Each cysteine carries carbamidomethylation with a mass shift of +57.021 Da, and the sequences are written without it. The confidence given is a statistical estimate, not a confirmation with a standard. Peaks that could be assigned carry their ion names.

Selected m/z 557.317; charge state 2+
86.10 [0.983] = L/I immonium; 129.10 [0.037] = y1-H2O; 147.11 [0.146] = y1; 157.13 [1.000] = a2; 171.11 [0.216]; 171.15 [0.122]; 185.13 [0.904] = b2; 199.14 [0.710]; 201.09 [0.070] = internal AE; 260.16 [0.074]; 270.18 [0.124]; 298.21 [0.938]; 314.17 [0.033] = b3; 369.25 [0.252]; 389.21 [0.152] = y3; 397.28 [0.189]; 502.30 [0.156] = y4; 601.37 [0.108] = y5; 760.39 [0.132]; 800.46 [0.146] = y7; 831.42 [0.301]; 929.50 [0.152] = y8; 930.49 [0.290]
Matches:
#1 LAEAQVLNQK - 99%
PTMs: none | Matched intensity: 54% | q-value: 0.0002 | Protein: Lipoprotein (PP_4199, Q88F99) | Position in protein: 85-94 | Neutral mass: 1112.619 Da | Stretches of unproven order: L1-A2, A4-Q5, N8-Q9

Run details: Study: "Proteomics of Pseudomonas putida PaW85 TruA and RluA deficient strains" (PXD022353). The sample was taken from Pseudomonas putida KT2440. Recorded for this sample: strain: PaW85 (KT2440 isogenic); material: whole cells; genotype: wild type; medium: M9 glucose + casamino acids; time: mid-log phase. Digestion of the proteins employed trypsin. Instrument | LTQ Orbitrap XL.